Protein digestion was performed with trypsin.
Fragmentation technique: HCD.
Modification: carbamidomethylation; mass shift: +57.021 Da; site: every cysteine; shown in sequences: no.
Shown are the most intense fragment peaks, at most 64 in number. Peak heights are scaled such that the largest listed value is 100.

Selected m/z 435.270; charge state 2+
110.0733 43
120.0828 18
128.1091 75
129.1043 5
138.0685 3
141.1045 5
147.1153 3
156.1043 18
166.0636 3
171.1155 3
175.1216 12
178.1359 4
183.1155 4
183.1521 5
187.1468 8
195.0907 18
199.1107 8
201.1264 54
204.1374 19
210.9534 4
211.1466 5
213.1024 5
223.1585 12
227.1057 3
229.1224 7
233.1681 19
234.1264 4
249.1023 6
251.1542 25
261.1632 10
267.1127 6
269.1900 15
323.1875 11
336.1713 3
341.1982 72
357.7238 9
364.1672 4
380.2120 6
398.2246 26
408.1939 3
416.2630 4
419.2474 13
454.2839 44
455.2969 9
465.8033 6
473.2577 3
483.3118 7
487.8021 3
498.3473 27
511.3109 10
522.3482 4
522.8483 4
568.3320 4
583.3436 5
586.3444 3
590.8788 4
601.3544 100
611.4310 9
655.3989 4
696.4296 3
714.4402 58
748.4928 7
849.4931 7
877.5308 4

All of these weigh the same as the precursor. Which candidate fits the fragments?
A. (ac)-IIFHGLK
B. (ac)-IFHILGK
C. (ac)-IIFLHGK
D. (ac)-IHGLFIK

(ac)-IIFLHGK, listed as C.

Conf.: 99%
Peak identities: y1 +K at 147.12; y2 +G at 204.14; y3 +H at 341.20; y4 +L at 454.28; y5 +F at 601.35; y6 +I at 714.44; y6^2+ at 357.72; b1 +(ac)-I at 156.10; b2 +I at 269.19; b3 +F at 416.26; y1-18 at 129.10; y3-18 at 323.19; a1 at 128.11; internal-HG at 195.09; internal-LH-28 at 223.16; internal-IF-28 at 233.17; internal-LH at 251.15; internal-IF at 261.16; internal-FLH at 398.22; internal-IFLH at 511.31; Imm-H at 110.07; Imm-F at 120.08